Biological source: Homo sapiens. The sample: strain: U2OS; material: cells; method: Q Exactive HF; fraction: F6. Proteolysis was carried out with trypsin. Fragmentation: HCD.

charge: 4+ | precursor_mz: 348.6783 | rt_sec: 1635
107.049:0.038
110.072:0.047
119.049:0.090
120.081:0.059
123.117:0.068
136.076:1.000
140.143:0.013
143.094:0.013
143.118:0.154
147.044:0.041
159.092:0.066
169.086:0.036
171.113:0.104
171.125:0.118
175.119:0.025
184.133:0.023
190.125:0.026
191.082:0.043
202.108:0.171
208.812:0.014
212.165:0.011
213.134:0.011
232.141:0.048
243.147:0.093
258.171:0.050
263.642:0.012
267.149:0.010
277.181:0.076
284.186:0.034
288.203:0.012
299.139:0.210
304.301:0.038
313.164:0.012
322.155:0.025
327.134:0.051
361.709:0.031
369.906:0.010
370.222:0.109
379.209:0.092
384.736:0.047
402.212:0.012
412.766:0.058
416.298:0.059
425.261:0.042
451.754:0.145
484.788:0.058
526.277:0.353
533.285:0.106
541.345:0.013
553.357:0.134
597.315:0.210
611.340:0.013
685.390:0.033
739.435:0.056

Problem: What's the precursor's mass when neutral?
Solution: The neutral mass is 1390.684 Da, from (m/z − 1.00728) × 4.

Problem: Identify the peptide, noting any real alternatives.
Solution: YYYYWHLRK
Estimated confidence: very high

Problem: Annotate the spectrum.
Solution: [(110.072, "imm H"), (136.076, "imm Y"), (159.092, "imm W"), (277.181, "y4^2"), (299.139, "a2"), (327.134, "b2"), (361.709, "y5-NH3^2"), (370.222, "y5^2"), (416.298, "y3"), (451.754, "y6^2"), (533.285, "y7^2"), (553.357, "y4"), (739.435, "y5")]

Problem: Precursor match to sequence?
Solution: Against the calculated m/z of 348.6778, the error is +1.3 ppm.